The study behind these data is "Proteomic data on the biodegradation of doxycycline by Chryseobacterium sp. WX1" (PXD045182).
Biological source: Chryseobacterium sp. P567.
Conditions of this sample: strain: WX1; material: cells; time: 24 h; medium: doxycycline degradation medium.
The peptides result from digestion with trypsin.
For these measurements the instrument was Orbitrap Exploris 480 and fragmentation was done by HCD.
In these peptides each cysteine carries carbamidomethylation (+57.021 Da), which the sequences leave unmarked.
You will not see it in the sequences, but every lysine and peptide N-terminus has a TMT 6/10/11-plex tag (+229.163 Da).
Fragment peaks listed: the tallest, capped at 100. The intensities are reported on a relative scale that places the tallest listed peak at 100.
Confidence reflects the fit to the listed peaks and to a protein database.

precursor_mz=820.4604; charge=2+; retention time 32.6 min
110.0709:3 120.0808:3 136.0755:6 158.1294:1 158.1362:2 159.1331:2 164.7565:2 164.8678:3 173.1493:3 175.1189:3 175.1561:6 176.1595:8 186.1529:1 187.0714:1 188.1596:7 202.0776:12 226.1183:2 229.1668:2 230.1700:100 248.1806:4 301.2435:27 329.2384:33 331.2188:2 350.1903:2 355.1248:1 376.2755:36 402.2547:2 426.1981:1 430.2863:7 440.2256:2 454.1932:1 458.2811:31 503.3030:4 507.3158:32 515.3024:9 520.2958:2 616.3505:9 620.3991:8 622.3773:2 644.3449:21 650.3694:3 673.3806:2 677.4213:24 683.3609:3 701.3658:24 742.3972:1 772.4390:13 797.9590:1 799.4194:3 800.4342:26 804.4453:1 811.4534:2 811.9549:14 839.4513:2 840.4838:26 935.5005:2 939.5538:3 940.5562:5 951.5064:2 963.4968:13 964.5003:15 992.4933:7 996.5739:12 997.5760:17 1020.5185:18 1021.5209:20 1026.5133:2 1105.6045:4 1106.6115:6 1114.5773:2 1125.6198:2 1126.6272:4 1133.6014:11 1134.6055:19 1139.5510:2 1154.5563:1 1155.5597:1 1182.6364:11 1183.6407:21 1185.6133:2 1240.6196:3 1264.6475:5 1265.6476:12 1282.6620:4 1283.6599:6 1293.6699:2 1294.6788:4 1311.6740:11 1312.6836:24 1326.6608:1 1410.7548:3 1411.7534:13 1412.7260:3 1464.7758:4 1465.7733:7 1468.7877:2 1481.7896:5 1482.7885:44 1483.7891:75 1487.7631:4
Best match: VEGEGVYGIMK (confidence 99%)
Molecular formula: C68[13C]8H124N14[15N]2O21S | Precursor mass error: +0.3 ppm | Bond coverage: 10 of 10 | Observed mass: 1638.906 Da | Order taken from the database: none
Assigned peaks: 136.0755 [imm Y] | 187.0714 [internal EG] | 230.1700 [intact tag] | 301.2435 [a1] | 329.2384 [b1] | 376.2755 [y1] | 430.2863 [a2] | 458.2811 [b2] | 507.3158 [y2] | 515.3024 [b3] | 616.3505 [a4] | 620.3991 [y3] | 644.3449 [b4] | 677.4213 [y4] | 683.3609 [b5-H2O] | 701.3658 [b5] | 772.4390 [a6] | 800.4342 [b6] | 811.4534 [p-H2O²⁺] | 840.4838 [y5] | 935.5005 [a7] | 939.5538 [y6] | 963.4968 [b7] | 964.5003 [b7 13C] | 996.5739 [y7] | 1020.5185 [b8] | 1021.5209 [b8 13C] | 1105.6045 [a9] | 1125.6198 [y8] | 1133.6014 [b9] | 1182.6364 [y9] | 1264.6475 [b10] | 1293.6699 [y10-H2O] | 1311.6740 [y10]